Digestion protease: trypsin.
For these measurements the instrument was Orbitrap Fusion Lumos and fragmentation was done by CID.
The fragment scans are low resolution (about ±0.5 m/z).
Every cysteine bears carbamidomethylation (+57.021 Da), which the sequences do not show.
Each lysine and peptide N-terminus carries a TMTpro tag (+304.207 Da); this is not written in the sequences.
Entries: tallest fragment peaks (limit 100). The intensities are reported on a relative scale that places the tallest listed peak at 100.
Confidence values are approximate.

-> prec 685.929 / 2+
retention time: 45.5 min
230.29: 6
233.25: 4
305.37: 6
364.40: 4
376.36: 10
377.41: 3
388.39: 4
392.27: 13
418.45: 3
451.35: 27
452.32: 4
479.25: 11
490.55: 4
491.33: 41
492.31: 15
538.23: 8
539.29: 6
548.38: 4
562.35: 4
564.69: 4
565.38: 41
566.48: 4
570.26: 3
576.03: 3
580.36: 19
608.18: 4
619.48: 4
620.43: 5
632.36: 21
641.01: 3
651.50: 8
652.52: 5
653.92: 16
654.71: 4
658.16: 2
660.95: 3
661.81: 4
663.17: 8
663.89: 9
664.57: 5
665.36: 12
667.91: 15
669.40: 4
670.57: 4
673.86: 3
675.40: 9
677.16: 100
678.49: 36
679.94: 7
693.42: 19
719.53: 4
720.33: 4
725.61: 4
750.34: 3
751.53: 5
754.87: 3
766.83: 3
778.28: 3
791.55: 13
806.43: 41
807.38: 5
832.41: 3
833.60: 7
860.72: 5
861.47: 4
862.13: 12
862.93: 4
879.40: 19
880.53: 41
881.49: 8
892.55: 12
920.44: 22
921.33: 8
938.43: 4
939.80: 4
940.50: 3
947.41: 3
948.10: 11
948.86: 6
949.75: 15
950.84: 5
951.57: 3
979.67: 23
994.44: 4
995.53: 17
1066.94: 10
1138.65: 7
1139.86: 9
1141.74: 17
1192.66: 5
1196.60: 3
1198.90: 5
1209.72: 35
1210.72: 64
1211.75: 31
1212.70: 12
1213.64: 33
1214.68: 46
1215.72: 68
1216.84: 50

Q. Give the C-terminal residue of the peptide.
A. K (lysine).

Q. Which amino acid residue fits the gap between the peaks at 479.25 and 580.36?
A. Observed 101.11, residue mass 101.05, matched to threonine (T).

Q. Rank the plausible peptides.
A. SSTLINK (99%)

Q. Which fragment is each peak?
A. b1 (392.27), y1 or a2 (451.35), b2 (479.25), y2-NH3 (548.38), b3-H2O (562.35), y2 (565.38), y2 13C (566.48), b3 (580.36), b4-H2O (675.40), prec-H2O++ (677.16), y3 (678.49), b4 (693.42), y4 (791.55), b5 (806.43), b5 13C (807.38), y5 (892.55), b6 (920.44), b6 13C (921.33), y6 (979.67)

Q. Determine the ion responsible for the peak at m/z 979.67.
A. m/z 979.67, ion y6, the last 6 residues (STLINK), charge 1+.

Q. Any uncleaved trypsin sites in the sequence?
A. Zero missed sites.

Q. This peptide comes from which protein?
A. Kinetochore-associated protein 1 (KNTC1, P50748), residues 1659 to 1665.

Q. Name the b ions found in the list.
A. b1, b2, b3, b4, b5 and b6.